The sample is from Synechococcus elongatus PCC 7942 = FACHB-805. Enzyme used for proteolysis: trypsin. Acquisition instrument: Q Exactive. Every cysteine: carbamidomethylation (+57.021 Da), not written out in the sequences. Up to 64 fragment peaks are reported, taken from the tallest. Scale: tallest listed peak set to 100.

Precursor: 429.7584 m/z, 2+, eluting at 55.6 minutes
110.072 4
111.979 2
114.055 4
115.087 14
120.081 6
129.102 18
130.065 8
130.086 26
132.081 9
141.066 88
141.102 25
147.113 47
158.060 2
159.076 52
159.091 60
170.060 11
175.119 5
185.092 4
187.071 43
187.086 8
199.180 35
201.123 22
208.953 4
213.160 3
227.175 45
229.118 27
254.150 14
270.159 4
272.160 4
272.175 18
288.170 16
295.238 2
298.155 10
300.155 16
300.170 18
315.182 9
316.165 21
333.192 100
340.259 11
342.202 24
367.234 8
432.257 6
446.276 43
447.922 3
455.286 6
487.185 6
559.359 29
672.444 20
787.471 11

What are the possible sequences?
ADLLLWK
Confidence in the match: 0.99
Next best: none in contention

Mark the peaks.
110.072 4 n/a
111.979 2 n/a
114.055 4 n/a
115.087 14 n/a
120.081 6 n/a
129.102 18 y(1)-H2O
130.065 8 n/a
130.086 26 y(1)-NH3
132.081 9 n/a
141.066 88 n/a
141.102 25 n/a
147.113 47 y(1)
158.060 2 n/a
159.076 52 a(2)
159.091 60 Imm-W
170.060 11 n/a
175.119 5 n/a
185.092 4 n/a
187.071 43 b(2)
187.086 8 n/a
199.180 35 int(LL-CO)
201.123 22 int(DL-CO)
208.953 4 n/a
213.160 3 n/a
227.175 45 int(LL)
229.118 27 int(DL)
254.150 14 n/a
270.159 4 n/a
272.160 4 a(3)
272.175 18 int(LW-CO)
288.170 16 n/a
295.238 2 n/a
298.155 10 n/a
300.155 16 b(3)
300.170 18 int(LW)
315.182 9 y(2)-H2O
316.165 21 y(2)-NH3
333.192 100 y(2)
340.259 11 int(LLL)
342.202 24 int(DLL)
367.234 8 n/a
432.257 6 n/a
446.276 43 y(3)
447.922 3 n/a
455.286 6 int(DLLL)
487.185 6 n/a
559.359 29 y(4)
672.444 20 y(5)
787.471 11 y(6)

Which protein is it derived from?
SLH domain-containing protein (Synpcc7942_1417, Q31NC2), residues 194 to 200.